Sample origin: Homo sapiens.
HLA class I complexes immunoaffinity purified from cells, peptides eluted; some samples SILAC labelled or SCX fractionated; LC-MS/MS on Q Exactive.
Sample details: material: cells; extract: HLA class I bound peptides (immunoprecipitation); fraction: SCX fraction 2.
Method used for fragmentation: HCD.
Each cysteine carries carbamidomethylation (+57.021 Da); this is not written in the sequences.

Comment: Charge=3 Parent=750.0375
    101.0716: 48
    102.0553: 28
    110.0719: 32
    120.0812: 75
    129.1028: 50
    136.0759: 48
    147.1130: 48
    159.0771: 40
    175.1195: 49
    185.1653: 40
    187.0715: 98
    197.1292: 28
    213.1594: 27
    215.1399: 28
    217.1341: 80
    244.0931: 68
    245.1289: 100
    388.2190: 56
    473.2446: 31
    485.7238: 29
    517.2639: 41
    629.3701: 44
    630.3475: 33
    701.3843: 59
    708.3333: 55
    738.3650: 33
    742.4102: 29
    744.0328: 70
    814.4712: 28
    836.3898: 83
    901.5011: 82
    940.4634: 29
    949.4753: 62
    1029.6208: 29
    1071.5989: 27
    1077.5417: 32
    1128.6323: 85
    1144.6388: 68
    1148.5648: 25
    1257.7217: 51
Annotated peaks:
  175.1195 y1 +R
  708.3333 y5
  836.3898 y6 +Q
  949.4753 y7 +L
  1077.5417 y8 +Q
  1148.5648 y9 +A
  101.0716 a1
  744.0328 prec-H2O+++
  102.0553 imm(E)
  120.0812 imm(F)
Match: QSEQQRETLAQLQQEFQ[Deamidated]R [50%]; or QSEQQRETLAQLQQ[Deamidated]EFQR [35%]